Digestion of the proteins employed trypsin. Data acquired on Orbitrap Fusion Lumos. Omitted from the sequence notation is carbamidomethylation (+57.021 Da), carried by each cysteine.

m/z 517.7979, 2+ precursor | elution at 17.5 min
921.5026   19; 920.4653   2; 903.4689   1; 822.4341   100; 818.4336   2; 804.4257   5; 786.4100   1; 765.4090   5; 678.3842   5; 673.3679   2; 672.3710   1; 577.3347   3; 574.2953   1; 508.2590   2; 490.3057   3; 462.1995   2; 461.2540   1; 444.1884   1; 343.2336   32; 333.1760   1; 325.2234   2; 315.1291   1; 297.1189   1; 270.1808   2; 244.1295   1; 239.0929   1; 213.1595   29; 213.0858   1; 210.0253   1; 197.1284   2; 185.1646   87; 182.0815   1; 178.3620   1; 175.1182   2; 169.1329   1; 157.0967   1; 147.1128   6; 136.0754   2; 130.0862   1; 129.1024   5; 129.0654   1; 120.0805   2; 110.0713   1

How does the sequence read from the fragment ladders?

Precursor m/z = 517.7979, charge = 2+, neutral mass = 1033.581 Da.

Here is the y series, read from the C-terminus and starting from water plus a proton (19.018):
y1 147.1128: +128.0950 = K
y3 343.2336: +196.1208 = a gap that fits P + V (order open)
y4 490.3057: +147.0721 = F
y5 577.3347: +87.0290 = S
y6 678.3842: +101.0495 = T
y7 765.4090: +87.0248 = S
y8 822.4341: +57.0251 = G
y9 921.5026: +99.0685 = V
Last y ion to MH+: 113.09 = L/I

The b ions, taken from the N-terminus, build up from a proton (1.007):
b2 213.1595: +212.1522 = a gap that fits L/I + V (order open)
b3 270.1808: +57.0213 = G

So far the sequence reads LVGSTSF[196.1208]K, with masses in place of the unread parts. Read L as L or I.

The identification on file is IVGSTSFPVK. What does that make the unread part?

196.1208 Da is PV, whose residues add up to 196.121.
Peptide mass: 1033.581 Da (calculated).

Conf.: near certain
Ions assigned: 120.0805 immonium F, 129.1024 y1-H2O, 130.0862 y1-NH3, 147.1128 y1, 157.0967 int(VG), 169.1329 int(PV-CO), 185.1646 a2, 197.1284 int(PV), 213.1595 b2, 244.1295 int(VGS), 270.1808 b3, 325.2234 y3-H2O, 343.2336 y3, 461.2540 y9(2+), 490.3057 y4, 577.3347 y5, 678.3842 y6, 765.4090 y7, 804.4257 y8-H2O, 822.4341 y8, 921.5026 y9